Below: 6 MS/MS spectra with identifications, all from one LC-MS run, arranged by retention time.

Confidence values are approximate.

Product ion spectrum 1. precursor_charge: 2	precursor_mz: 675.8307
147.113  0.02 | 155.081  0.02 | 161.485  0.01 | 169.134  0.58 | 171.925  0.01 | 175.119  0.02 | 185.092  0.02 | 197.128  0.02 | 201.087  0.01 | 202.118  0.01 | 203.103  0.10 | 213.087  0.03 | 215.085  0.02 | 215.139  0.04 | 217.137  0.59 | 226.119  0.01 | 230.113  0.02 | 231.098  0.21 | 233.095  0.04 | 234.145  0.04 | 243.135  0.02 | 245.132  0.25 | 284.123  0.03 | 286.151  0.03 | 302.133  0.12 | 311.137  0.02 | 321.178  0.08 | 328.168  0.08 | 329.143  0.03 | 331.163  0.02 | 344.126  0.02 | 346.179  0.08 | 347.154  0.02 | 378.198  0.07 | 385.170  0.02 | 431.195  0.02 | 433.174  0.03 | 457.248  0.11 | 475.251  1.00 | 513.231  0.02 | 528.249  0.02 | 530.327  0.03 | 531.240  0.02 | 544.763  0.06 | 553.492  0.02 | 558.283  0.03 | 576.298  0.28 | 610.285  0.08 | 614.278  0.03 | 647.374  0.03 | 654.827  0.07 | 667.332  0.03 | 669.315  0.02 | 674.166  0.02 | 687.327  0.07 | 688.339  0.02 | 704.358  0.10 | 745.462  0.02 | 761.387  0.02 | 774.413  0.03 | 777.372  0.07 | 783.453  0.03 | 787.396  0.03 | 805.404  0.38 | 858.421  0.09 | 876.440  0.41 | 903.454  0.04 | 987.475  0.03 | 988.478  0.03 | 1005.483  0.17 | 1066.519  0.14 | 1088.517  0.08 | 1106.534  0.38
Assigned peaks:
y(1): 147.113
y(2): 234.145
y(3): 321.178
y(4): 378.198
y(5): 475.251
y(6): 576.298
y(7): 704.358
y(8): 805.404
y(9): 876.440
y(10): 1005.483
y(11): 1106.534
b(2): 245.132
b(3): 346.179
y(6)-H2O: 558.283
y(7)-NH3: 687.327
y(8)-H2O: 787.396
y(10)-H2O: 987.475
y(11)-H2O: 1088.517
y(11)-H2O 2+: 544.763
y(12)-H2O 2+: 610.285
b(3)-H2O: 328.168
b(5)-H2O: 528.249
a(2): 217.137
int(PG): 155.081
int(EA): 201.087
int(TQ-CO): 202.118
int(TE-CO): 203.103
int(TE-H2O): 213.087
int(MT-H2O): 215.085
int(TQ): 230.113
int(TE): 231.098
int(MT): 233.095
int(TEA-H2O): 284.123
int(TEA): 302.133
int(PGSS): 329.143
int(TQT): 331.163
int(MTEA): 433.174
y(10)-H2O 13C: 988.478
First choice: LMTEATQTPGSSK
Confidence: almost certain
Competing matches: none

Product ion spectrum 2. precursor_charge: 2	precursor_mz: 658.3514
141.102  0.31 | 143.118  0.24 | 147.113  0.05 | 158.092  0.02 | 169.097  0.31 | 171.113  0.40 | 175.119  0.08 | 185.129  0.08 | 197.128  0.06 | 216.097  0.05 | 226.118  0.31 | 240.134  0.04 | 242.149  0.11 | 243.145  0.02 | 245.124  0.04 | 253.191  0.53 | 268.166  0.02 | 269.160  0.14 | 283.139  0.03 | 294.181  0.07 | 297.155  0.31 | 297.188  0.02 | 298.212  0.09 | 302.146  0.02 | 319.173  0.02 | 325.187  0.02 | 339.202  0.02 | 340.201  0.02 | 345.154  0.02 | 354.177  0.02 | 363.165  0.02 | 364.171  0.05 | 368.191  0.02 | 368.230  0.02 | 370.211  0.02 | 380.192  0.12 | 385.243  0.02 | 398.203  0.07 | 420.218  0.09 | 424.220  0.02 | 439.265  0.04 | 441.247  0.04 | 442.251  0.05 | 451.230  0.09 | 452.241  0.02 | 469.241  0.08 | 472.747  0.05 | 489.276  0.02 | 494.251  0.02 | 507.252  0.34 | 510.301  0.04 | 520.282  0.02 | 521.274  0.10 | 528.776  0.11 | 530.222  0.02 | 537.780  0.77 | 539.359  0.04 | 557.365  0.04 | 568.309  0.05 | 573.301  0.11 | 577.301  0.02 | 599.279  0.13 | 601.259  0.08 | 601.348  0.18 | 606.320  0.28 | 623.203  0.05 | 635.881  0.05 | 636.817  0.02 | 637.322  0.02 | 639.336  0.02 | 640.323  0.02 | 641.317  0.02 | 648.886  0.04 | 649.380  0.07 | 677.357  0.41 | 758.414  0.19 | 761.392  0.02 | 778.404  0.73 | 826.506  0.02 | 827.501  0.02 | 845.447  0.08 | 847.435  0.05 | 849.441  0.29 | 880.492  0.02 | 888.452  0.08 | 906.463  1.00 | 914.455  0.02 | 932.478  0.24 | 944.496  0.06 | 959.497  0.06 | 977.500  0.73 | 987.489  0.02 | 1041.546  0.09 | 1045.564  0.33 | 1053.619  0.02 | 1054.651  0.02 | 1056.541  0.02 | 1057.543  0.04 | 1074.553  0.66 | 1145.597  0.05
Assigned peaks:
y(1): 175.119
y(3): 319.173
y(4): 420.218
y(5): 507.252
y(6): 606.320
y(7): 677.357
y(8): 778.404
y(9): 849.441
y(10): 906.463
y(11): 977.500
y(12): 1074.553
y(12) 2+: 537.780
y(13): 1145.597
y(13) 2+: 573.301
b(2): 171.113
b(3): 242.149
b(4): 339.202
y(1)-NH3: 158.092
y(2)-NH3: 245.124
y(3)-NH3: 302.146
y(10)-H2O: 888.452
y(11)-H2O: 959.497
y(12)-H2O: 1056.541
y(12)-H2O 2+: 528.776
b(7)-H2O: 520.282
a(2): 143.118
int(AP-CO): 141.102
int(AP): 169.097
int(LA): 185.129
int(PAG): 226.118
int(APA): 240.134
int(APAG): 297.155
int(PAGAT): 398.203
int(PAGATA): 469.241
First choice: GLAPAGATAVSTGSR
Confidence: almost certain
Competing matches: none

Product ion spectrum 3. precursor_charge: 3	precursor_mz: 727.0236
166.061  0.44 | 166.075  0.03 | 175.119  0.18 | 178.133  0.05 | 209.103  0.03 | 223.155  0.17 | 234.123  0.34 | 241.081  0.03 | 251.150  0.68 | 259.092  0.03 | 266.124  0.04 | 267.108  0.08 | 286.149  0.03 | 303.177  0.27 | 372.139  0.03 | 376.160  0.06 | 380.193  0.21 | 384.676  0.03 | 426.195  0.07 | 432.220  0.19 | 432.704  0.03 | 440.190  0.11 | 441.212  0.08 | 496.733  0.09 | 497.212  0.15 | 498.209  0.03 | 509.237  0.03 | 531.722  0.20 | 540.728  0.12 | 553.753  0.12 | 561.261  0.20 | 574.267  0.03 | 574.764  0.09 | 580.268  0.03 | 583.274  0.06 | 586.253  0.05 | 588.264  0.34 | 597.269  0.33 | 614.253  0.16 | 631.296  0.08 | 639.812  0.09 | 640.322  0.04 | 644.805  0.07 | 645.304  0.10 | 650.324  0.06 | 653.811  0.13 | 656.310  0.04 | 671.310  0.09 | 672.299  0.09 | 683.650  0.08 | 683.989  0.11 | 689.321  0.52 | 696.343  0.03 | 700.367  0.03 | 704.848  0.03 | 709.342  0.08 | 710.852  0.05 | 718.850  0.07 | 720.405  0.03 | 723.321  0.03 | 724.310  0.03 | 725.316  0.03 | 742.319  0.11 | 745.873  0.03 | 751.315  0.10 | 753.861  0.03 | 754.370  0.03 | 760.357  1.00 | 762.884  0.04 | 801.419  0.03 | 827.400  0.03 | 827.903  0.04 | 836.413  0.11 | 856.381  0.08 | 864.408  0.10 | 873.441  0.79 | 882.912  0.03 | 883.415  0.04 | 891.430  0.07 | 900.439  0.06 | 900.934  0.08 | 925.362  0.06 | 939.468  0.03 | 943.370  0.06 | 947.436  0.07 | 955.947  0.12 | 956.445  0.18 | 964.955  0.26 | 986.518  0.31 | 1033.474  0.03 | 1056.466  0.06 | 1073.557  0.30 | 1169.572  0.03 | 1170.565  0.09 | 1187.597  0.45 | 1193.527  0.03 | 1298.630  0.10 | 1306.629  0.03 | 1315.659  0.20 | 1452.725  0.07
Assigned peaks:
y(1): 175.119
y(2): 303.177
y(3): 432.220
y(4): 561.261
y(5): 689.321
y(6): 760.357
y(7): 873.441
y(8): 986.518
y(9): 1073.557
y(10): 1187.597
y(11): 1315.659
y(12): 1452.725
y(15) 2+: 900.439
y(16) 2+: 964.955
b(2): 251.150
b(3): 380.193
b(4): 509.237
b(5): 656.310
b(7): 864.408
b(7) 2+: 432.704
b(8) 2+: 496.733
b(9) 2+: 553.753
b(10): 1193.527
b(10) 2+: 597.269
b(11) 2+: 653.811
b(13) 2+: 745.873
y(2)-NH3: 286.149
y(5)-H2O: 671.310
y(5)-NH3: 672.299
y(10)-NH3: 1170.565
y(11)-NH3: 1298.630
y(13)-NH3 2+: 753.861
y(14)-NH3 2+: 827.400
y(15)-H2O 2+: 891.430
y(16)-H2O 2+: 955.947
y(16)-NH3 2+: 956.445
b(10)-H2O 2+: 588.264
b(11)-H2O 2+: 644.805
b(11)-NH3 2+: 645.304
a(2): 223.155
int(AH): 209.103
int(EE-H2O): 241.081
int(EE): 259.092
int(HQ): 266.124
int(HE): 267.108
y(14)-NH3 2+ 13C: 827.903
y(15) 2+ 13C: 900.934
First choice: IHEEFAHQNSLLAQEEQR
Confidence: almost certain
Competing matches: none

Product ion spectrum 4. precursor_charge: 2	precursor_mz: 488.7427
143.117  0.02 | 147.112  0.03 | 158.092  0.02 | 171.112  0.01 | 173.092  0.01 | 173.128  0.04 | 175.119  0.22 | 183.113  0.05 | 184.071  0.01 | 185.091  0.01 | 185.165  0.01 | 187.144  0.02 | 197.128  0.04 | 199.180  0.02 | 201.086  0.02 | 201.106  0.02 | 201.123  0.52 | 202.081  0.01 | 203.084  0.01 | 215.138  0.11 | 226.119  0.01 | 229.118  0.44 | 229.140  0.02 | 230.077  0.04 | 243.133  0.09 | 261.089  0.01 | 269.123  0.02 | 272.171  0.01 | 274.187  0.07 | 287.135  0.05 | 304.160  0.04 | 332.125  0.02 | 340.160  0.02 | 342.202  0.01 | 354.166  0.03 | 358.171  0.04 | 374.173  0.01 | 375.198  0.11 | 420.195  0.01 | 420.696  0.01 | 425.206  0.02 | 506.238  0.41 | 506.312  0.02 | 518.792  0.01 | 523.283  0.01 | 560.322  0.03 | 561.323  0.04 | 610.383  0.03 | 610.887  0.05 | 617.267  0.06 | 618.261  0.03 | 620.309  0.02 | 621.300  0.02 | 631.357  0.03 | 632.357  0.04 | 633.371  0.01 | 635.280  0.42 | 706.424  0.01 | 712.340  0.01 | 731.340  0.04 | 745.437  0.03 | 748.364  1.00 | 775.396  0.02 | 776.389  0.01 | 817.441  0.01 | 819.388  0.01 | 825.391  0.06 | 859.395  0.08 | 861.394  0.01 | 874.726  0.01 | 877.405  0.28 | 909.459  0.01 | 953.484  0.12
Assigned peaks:
y(1): 175.119
y(2): 304.160
y(3): 375.198
y(4): 506.238
y(5): 635.280
y(6): 748.364
y(7): 877.405
b(2): 229.118
b(3): 342.202
y(1)-NH3: 158.092
y(2)-NH3: 287.135
y(3)-NH3: 358.171
y(5)-H2O: 617.267
y(6)-NH3: 731.340
y(7)-H2O: 859.395
a(2): 201.123
int(AE-CO): 173.092
int(AE): 201.086
int(MA): 203.084
int(EL-CO): 215.138
int(EL): 243.133
int(EM): 261.089
int(EMA): 332.125
int(LEM): 374.173
First choice: VELEMAER
Confidence: almost certain
Competing matches: none

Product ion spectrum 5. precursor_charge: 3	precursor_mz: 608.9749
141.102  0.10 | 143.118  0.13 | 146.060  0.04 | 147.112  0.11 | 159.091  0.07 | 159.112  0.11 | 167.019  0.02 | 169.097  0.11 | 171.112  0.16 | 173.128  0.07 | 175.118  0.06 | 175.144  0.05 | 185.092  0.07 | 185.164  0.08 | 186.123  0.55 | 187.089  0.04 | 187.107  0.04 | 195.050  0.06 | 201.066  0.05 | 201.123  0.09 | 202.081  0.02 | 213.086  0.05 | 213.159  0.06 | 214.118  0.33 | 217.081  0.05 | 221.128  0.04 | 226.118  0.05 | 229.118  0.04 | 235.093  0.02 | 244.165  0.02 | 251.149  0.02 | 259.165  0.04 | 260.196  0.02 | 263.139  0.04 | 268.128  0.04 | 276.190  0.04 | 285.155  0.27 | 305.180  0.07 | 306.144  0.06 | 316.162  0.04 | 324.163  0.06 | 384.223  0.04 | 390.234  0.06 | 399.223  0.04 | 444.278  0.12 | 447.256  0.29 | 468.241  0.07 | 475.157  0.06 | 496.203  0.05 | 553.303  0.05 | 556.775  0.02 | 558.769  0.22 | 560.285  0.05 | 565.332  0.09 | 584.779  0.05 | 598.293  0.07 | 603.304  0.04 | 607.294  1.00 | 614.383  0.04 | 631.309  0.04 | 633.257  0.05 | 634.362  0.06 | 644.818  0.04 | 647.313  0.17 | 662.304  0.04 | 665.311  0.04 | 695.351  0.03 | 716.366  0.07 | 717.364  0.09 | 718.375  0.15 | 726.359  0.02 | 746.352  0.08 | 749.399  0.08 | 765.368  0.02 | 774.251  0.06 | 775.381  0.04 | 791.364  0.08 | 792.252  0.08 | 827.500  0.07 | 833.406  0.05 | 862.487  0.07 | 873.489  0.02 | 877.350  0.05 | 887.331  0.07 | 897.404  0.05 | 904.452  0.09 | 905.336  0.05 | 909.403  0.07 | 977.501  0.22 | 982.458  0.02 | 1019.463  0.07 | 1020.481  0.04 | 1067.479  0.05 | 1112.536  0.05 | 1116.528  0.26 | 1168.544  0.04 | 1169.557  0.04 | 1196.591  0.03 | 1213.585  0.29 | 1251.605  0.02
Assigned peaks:
y(1): 147.112
y(3): 305.180
y(4): 468.241
y(6): 718.375
y(7): 833.406
y(8): 904.452
y(9): 1019.463
y(10): 1116.528
y(10) 2+: 558.769
y(11): 1213.585
y(11) 2+: 607.294
b(2): 214.118
b(3): 285.155
b(4): 384.223
y(2)-NH3: 201.123
y(11)-H2O 2+: 598.293
b(3)-NH3: 268.128
a(2): 186.123
parent-NH3 3+: 603.304
int(VA-CO): 143.118
int(VA): 171.112
int(DP-CO): 185.092
int(VL-CO): 185.164
int(DP): 213.086
int(VL): 213.159
int(LD): 229.118
int(HL): 251.149
int(AVLD): 399.223
int(PPDAD): 496.203
int(PPDADH): 633.257
First choice: NVAVLDPPDADHLYSAK
Confidence: almost certain
Competing matches: none

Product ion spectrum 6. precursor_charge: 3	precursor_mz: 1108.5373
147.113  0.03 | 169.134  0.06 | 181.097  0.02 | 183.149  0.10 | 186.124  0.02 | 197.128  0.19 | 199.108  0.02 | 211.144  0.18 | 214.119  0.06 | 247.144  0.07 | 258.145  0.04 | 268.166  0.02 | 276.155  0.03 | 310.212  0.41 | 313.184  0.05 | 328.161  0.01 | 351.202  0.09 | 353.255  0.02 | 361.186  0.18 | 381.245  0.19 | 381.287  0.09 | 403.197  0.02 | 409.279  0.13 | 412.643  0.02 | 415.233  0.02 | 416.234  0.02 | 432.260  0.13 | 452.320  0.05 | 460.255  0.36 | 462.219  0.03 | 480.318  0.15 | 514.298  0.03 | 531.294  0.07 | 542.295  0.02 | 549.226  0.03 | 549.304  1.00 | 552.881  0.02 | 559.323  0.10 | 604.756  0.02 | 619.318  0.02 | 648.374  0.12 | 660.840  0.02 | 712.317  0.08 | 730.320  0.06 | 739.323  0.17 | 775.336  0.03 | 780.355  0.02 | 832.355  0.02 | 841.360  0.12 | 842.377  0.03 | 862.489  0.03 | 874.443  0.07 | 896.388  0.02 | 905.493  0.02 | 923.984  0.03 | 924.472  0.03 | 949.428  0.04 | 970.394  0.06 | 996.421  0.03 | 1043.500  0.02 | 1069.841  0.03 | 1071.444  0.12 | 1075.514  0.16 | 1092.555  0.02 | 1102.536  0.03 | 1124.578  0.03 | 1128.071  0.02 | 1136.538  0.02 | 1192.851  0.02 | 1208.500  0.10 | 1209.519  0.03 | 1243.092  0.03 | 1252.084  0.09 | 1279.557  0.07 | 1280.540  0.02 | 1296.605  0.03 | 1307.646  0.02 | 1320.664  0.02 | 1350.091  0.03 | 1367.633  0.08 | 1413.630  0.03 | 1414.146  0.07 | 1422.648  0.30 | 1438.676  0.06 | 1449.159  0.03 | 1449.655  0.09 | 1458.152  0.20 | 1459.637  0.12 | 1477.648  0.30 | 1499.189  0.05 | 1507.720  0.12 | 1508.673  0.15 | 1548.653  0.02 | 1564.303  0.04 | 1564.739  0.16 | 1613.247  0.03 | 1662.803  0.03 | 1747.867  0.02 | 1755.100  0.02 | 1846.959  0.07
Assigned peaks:
y(1): 147.113
y(2): 276.155
y(4): 462.219
y(6): 712.317
y(7): 841.360
y(8): 970.394
y(9): 1071.444
y(10): 1208.500
y(10) 2+: 604.756
y(11): 1279.557
y(13): 1477.648
y(13) 2+: 739.323
y(14): 1548.653
y(16) 2+: 896.388
y(22) 2+: 1252.084
y(25) 2+: 1422.648
y(26) 2+: 1458.152
y(27) 2+: 1507.720
y(29) 3+: 1075.514
b(2): 197.128
b(3): 310.212
b(4): 409.279
b(5): 480.318
b(12): 1320.664
b(12) 2+: 660.840
b(17): 1846.959
b(17) 2+: 923.984
y(2)-H2O: 258.145
y(13)-H2O: 1459.637
y(13)-H2O 2+: 730.320
y(22)-H2O 2+: 1243.092
y(25)-H2O 2+: 1413.630
y(25)-NH3 2+: 1414.146
y(26)-H2O 2+: 1449.159
y(26)-NH3 2+: 1449.655
y(27)-NH3 2+: 1499.189
a(2): 169.134
a(4): 381.287
a(5): 452.320
parent-H2O 3+: 1102.536
int(PT-H2O): 181.097
int(PL-CO): 183.149
int(PT): 199.108
int(PL): 211.144
int(VAP): 268.166
First choice: VPLVAPEDLRDDVIENAPTAHTEEYSGEEK
Confidence: almost certain
Competing matches: none

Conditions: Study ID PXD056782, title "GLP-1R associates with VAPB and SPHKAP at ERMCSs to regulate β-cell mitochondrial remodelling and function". In terms of species, the sample is from Rattus norvegicus. Cleaved with trypsin. Instrument used: Q Exactive. Fragmentation used: HCD.